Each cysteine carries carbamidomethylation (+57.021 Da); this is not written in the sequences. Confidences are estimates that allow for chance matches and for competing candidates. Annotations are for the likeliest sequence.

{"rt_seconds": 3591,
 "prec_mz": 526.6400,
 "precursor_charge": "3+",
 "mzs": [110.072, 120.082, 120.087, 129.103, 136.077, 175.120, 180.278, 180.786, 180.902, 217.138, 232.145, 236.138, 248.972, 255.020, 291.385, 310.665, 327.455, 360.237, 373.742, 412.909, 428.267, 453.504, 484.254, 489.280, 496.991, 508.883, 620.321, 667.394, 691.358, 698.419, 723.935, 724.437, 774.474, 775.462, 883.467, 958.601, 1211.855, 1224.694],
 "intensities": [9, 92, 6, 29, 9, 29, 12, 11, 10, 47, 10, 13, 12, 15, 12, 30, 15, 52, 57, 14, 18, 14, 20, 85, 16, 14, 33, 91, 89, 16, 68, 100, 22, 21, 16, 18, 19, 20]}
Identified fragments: 175.120 y1 +R; 360.237 y3 +KG; 489.280 y4 +E; 620.321 y5 +M; 310.665 y5^2; 691.358 y6 +A; 667.394 y11^2; 723.935 y12^2 +L; 774.474 b6; 958.601 b8 +LA; 236.138 y4-H2O^2; 217.138 a2; 120.082 immonium F; 724.437 y12^2 isotope
Best candidate: MLLRLFLAMEKGR
Confidence in the match: 99%

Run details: The sample material stems from Homo sapiens. Fragmentation used: HCD.